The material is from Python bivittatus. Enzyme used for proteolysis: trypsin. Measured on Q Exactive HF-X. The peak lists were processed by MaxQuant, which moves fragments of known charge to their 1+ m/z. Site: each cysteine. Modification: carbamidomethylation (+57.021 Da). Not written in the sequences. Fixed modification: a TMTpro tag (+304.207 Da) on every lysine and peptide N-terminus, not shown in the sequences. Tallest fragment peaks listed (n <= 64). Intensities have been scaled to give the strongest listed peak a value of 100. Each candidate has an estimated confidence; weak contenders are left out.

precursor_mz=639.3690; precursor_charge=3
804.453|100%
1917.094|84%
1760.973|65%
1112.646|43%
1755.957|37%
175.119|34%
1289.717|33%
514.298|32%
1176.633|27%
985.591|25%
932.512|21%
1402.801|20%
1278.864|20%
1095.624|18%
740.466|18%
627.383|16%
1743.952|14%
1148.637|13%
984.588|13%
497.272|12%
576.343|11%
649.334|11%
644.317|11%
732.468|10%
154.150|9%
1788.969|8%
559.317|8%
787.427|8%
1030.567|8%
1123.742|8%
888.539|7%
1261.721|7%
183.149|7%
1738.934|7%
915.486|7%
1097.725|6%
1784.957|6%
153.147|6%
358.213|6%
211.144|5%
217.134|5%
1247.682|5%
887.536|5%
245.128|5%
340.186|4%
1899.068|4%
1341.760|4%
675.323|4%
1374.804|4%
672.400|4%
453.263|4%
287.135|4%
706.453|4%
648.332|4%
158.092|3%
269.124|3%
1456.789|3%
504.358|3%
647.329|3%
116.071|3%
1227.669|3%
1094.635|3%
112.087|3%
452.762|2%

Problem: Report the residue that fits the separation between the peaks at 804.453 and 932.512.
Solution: The residue mass of glutamine (Q) is 128.059, which matches the gap of 128.059.

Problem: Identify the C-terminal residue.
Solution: Arginine, written R.

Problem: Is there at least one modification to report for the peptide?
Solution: No.

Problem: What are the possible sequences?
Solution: RDLDQPFLLPIER - 99%

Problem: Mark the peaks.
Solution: y1 at 175.119, y4 at 514.298, y5 at 627.383, y6 at 740.466, y7 at 887.536, y8 at 984.588, y9 at 1112.646, y10 at 1227.669, b2 at 576.343, b4 at 804.453, b5 at 932.512, b7 at 1176.633, b8 at 1289.717, b9 at 1402.801, y1-NH3 at 158.092, y2-NH3 at 287.135, y4-NH3 at 497.272, y9-H2O at 1094.635, y9-NH3 at 1095.624, b2-NH3 at 559.317, b3-NH3 at 672.400, b4-NH3 at 787.427, b5-NH3 at 915.486, a7 at 1148.637, a8 at 1261.721, a9 at 1374.804, internal LP-CO at 183.149, internal LP at 211.144, internal PF-CO at 217.134, internal PF at 245.128, internal PIE at 340.186, internal PFL at 358.213, imm(R-NH3) at 112.087

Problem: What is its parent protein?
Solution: Elongation factor Tu (TUFM, A0A9F2NV72), residues 260 to 272.

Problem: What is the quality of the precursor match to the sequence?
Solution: Theoretical m/z = 639.3690, thus error = 0.0 ppm.

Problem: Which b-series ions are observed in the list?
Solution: b2, b4, b5, b7, b8 and b9.

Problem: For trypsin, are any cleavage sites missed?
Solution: 1 skipped, after R1.